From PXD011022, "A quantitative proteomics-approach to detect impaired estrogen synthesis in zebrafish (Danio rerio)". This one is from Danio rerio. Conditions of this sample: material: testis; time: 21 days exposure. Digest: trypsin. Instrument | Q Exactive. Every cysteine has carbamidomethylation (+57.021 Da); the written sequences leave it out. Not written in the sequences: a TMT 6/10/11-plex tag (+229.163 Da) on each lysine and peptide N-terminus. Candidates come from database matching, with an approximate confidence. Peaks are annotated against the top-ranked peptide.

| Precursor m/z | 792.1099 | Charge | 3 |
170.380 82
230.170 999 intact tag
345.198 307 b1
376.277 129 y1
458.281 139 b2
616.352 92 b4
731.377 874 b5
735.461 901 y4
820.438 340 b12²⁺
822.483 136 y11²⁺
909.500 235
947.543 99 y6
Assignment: DLTGDPAGNKPDPYVK
Estimated confidence: highly likely
Next best: none
Formula: C98[13C]12H175N22[15N]3O32
Precursor error: -2.9 ppm
Bonds covered: 7 of 15
From protein: Novel protein (si:ch211-240l19.6, Q5RI59)
Position in protein: 37-52
Precursor neutral mass: 2373.308 Da